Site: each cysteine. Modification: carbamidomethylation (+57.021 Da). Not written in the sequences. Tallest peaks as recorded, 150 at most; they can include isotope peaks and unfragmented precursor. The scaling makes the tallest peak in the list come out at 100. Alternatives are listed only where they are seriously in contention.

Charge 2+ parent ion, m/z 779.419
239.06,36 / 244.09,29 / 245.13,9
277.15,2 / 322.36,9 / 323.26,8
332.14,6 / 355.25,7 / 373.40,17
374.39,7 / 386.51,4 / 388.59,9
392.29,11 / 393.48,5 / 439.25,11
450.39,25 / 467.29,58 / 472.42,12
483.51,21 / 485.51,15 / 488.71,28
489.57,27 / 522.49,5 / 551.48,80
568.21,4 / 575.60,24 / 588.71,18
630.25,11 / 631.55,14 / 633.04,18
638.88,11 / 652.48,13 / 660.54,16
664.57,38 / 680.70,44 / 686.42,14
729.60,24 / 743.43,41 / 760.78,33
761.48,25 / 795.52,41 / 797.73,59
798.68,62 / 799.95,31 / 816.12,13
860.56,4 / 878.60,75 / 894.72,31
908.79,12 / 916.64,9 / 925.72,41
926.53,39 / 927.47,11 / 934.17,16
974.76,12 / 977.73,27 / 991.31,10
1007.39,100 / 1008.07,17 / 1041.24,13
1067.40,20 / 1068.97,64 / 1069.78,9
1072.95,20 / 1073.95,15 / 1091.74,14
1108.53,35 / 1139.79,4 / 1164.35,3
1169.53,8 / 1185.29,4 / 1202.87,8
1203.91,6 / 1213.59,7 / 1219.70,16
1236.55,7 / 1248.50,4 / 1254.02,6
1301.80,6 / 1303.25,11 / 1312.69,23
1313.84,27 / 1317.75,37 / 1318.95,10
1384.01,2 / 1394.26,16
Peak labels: 239.06 [b(2)], 322.36 [y(2)], 450.39 [y(3)], 467.29 [b(4)], 551.48 [y(4)], 660.54 [y(11) 2+], 664.57 [y(5)], 680.70 [b(6)], 795.52 [b(7)], 860.56 [y(7)-H2O], 878.60 [y(7)], 894.72 [b(8)], 977.73 [y(8)], 1091.74 [y(9)], 1202.87 [y(10)-H2O], 1203.91 [y(10)-H2O isotope], 1219.70 [b(11)-NH3], 1301.80 [y(11)-H2O], 1384.01 [b(12)]
Candidate sequences:
- [Delta:H(2)C(2)]-LVVENVDVLTQM[Oxidation]R - 0.90
Calculated monoisotopic mass: 1556.8232 Da
Matched intensity: 30%
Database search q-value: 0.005
Protein match: Nck-associated protein 1 (NCKAP1, Q9Y2A7)
Location: 869-881
Protein's organism: Homo sapiens
Observed mass: 1556.823 Da

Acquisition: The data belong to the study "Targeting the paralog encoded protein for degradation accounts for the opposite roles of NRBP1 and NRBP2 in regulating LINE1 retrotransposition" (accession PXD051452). Taxon: Homo sapiens. Sample details: strain: MCF-7; material: cells; extract: immunoprecipitate, in-gel trypsin digest. Digest: trypsin. Expect fragment mass errors of up to 0.5 m/z.